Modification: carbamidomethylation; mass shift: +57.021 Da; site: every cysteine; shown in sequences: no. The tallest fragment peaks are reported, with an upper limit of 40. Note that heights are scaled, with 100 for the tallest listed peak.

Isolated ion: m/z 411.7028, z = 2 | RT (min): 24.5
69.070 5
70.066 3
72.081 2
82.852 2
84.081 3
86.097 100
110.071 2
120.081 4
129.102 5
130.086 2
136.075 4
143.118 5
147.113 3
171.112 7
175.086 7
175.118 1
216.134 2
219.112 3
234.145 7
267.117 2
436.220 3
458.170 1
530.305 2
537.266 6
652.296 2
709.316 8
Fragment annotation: 147.113 [y1 +K] | 234.145 [y2 +S] | 436.220 [y3 +W[Oxidation]] | 537.266 [y4 +T] | 652.296 [y5 +D] | 709.316 [y6 +G] | 171.112 [b2 +IG] | 129.102 [y1-H2O] | 130.086 [y1-NH3] | 216.134 [y2-H2O] | 143.118 [a2] | 84.081 [imm(K-NH3)] | 86.097 [imm(L/I)]
Potential peptides:
* IGDTW[Oxidation]SK, probability 0.90
Modifications: oxidation on W5 | Molecular formula: C36H55N9O13 | Mass error: -1.1 ppm | Intensity explained: 81% | Bonds covered: 6 of 6 | Measured neutral mass: 821.391 Da | Residues the ladder does not order: none

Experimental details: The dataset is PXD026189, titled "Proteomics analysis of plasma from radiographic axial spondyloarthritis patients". organism=Homo sapiens. The sample was digested using trypsin. Mass spectrometer: Q Exactive HF.